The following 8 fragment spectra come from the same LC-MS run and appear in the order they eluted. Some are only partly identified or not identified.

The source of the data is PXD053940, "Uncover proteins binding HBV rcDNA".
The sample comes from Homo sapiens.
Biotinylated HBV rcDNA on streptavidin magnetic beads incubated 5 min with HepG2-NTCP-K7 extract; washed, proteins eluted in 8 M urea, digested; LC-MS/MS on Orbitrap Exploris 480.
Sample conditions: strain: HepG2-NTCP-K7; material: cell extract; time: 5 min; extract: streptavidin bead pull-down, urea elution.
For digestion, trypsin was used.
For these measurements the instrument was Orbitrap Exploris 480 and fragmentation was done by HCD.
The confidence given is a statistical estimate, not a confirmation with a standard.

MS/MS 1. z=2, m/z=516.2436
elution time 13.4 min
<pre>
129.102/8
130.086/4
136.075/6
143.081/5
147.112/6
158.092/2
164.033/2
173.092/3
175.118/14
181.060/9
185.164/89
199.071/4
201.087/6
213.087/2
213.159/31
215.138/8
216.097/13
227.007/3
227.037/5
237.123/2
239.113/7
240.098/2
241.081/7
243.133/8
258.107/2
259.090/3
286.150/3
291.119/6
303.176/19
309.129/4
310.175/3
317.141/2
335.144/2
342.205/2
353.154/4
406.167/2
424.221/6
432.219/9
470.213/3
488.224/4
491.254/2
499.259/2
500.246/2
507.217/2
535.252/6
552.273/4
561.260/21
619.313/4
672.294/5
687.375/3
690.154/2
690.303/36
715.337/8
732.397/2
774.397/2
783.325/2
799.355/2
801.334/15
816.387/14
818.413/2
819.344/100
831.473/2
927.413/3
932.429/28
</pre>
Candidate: SQTYQNYK, fairly high, 90%
Backbone bonds with an ion: 6 of 7
Precursor neutral mass: 1030.473 Da
Peak identities:
  129.10 y1-H2O
  130.09 y1-NH3
  136.08 imm(Y)
  147.11 y1
  199.07 b2-NH3
  216.10 b2
  310.18 y2
  317.14 b3
  424.22 y3
  535.25 y4-NH3
  552.27 y4
  715.34 y5
  799.36 y6-NH3
  816.39 y6
  927.41 y7-NH3
Looks chimeric with: VLEEEEQR, charge 2, m/z 516.26; its peaks: y1 175.12, b2 213.16, y2 303.18, y3 432.22, y4 561.26, y5 690.30, y6 819.34, y7 932.43

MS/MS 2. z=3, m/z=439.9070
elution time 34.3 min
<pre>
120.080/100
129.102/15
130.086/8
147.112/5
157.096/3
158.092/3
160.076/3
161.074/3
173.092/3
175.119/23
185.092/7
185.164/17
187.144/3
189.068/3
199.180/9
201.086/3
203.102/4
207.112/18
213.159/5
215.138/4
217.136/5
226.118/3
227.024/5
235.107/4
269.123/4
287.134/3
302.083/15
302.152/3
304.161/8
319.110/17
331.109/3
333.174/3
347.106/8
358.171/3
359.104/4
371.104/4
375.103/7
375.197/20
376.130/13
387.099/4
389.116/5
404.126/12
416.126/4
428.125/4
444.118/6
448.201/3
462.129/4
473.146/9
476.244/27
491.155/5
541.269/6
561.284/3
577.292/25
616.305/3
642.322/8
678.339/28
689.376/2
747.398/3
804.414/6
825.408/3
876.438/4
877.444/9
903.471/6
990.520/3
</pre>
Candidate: LGMIVDKIDADK, fairly high, 90%
Backbone bonds with an ion: 8 of 11
Precursor neutral mass: 1316.699 Da
Peak identities:
  129.10 y1-H2O
  130.09 y1-NH3
  147.11 y1
  302.15 b3
  333.17 y3
  448.20 y4
  561.28 y5
  577.29 b11-H2O++
  689.38 y6
  804.41 y7
  903.47 y8

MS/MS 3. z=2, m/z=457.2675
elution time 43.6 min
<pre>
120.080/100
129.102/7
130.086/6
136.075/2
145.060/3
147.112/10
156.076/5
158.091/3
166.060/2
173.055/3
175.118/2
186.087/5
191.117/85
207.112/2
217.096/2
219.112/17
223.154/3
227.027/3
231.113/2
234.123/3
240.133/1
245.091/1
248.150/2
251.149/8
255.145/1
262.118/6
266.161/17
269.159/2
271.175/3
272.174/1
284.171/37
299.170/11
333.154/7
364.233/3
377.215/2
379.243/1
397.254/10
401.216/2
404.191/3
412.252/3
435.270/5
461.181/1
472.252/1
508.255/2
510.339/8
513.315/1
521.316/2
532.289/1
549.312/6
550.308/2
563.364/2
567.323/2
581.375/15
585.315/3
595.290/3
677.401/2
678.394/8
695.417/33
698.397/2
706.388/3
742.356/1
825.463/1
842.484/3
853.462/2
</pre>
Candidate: QM(+15.99)KIIHK, medium, 65% or anything else, very low, 35%
Precursor neutral mass: 912.520 Da
Peak identities:
  129.10 y1-H2O
  130.09 y1-NH3
  147.11 y1
  266.16 y2-H2O
  284.17 y2
  379.24 y3-H2O
  397.25 y3
  404.19 b3
  510.34 y4

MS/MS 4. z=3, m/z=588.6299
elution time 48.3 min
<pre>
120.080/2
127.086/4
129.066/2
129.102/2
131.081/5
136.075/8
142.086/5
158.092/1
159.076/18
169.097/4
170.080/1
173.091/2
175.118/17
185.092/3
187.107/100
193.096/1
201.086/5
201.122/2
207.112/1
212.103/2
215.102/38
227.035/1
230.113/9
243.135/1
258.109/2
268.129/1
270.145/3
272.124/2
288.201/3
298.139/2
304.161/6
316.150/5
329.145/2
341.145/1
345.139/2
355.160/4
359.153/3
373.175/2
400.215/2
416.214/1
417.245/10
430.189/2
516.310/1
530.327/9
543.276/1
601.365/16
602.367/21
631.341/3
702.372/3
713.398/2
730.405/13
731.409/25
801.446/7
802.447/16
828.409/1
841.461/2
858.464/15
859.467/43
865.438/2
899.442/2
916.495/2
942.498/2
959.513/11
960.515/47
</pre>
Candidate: KAEEEVAAAYADELVR, fairly high, 90%
Backbone bonds with an ion: 6 of 15
Precursor neutral mass: 1762.868 Da
Peak identities:
  136.08 imm(Y)
  158.09 y1-NH3
  175.12 y1
  516.31 y4
  631.34 y5
  702.37 y6
  828.41 b8
  865.44 y7
  899.44 b9
Looks chimeric with: DVTGAEALLER, charge 2, m/z 587.31; its peaks: b2 215.10, y2 304.16, b3 316.15, y3 417.25, y4 530.33, y5 601.37, y6 730.41, y7 801.45, y8 858.46, y9 959.51

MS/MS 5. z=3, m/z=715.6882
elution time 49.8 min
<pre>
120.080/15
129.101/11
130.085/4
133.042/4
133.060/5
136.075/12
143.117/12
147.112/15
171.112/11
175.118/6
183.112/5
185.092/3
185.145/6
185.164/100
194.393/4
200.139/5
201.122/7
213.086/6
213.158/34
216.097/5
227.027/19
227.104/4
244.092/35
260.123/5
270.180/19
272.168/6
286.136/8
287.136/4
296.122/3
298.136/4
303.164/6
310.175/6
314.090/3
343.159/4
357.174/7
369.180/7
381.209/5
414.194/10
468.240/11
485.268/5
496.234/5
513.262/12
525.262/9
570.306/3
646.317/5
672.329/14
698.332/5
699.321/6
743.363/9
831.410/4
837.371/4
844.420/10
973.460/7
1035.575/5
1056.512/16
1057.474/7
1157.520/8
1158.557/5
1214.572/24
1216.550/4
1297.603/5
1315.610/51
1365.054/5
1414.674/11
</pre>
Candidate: not identified
Precursor neutral mass: 2144.043 Da

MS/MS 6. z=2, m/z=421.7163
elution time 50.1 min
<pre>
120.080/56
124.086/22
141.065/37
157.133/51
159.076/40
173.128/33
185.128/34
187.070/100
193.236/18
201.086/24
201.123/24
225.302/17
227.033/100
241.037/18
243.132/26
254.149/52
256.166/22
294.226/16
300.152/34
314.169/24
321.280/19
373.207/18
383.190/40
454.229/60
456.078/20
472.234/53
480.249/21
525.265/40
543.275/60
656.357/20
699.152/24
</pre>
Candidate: ADLDSPPK, medium, 75% or anything else, very low, 25%
Precursor neutral mass: 841.418 Da
Peak identities:
  159.08 a2
  187.07 b2
  300.15 b3
  525.27 y5-H2O
  543.28 y5
  656.36 y6

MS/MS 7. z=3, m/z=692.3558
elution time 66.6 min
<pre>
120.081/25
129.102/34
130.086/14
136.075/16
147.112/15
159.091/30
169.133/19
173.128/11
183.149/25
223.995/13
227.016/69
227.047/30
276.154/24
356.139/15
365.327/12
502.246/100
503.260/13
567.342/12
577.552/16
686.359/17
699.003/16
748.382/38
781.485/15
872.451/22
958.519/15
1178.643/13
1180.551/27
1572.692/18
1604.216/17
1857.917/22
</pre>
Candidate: KLSEIDWMNPIFVPEEK, fairly high, 90%
Backbone bonds with an ion: 6 of 16
Precursor neutral mass: 2074.046 Da
Peak identities:
  120.08 imm(F)
  129.10 y1-H2O
  130.09 y1-NH3
  147.11 y1
  159.09 imm(W)
  276.15 y2
  502.25 y4
  748.38 y6
  872.45 b7
  958.52 y8

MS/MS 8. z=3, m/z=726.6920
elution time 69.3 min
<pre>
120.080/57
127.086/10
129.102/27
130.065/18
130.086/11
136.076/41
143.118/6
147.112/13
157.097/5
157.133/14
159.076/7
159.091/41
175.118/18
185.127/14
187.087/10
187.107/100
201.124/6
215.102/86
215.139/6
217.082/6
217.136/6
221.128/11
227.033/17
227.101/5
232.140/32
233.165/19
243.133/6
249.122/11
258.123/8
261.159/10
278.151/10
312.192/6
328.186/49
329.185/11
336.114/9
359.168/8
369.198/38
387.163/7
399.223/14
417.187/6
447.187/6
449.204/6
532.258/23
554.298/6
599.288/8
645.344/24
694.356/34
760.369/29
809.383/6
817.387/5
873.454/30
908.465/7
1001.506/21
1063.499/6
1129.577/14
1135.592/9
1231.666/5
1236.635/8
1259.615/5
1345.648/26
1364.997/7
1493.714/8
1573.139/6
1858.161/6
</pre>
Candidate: DVLAWTFSEQQLDLYHGR, high, 99%
Backbone bonds with an ion: 13 of 17
Precursor neutral mass: 2177.054 Da
Peak identities:
  120.08 imm(F)
  136.08 imm(Y)
  157.13 int(LA-CO)
  159.09 imm(W)
  175.12 y1
  185.13 int(LA)
  187.11 a2
  215.10 b2
  217.08 int(SE)
  221.13 int(TF-CO)
  232.14 y2
  249.12 int(TF)
  258.12 y4-NH3++
  328.19 b3
  359.17 int(AWT)
  369.20 y3
  399.22 b4
  532.26 y4
  645.34 y5
  760.37 y6
  873.45 y7
  1001.51 y8
  1129.58 y9
  1345.65 y11